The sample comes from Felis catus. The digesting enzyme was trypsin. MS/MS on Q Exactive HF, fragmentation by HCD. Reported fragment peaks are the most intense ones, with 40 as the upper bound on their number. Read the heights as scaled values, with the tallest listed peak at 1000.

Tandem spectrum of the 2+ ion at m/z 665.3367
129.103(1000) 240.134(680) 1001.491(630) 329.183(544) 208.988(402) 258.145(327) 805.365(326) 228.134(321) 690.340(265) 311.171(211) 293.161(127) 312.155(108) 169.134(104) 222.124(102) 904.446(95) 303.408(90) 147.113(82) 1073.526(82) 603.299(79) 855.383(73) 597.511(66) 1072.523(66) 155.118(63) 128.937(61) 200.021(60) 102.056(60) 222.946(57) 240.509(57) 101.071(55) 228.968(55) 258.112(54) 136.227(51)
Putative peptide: EKAPVDSQQEAK, probability 99%
Precursor mass error: +1.2 ppm | Share of listed intensity explained: 71% | Bond coverage: 6 of 11 | Protein: Brain enriched myelin associated protein 1 (BCAS1, A0ABI7WJM4)
Peak annotations:
| m/z | ion |
|---|---|
| 147.113 | y1 |
| 690.340 | y6 |
| 805.365 | y7 |
| 904.446 | y8 |
| 1001.491 | y9 |
| 1072.523 | y10 |
| 258.145 | b2 |
| 329.183 | b3 |
| 129.103 | y1-18 |
| 240.134 | b2-18 |
| 311.171 | b3-18 |
| 312.155 | b3-17 |
| 102.056 | a1 |
| 101.071 | imm Q |
| 1073.526 | y10+i |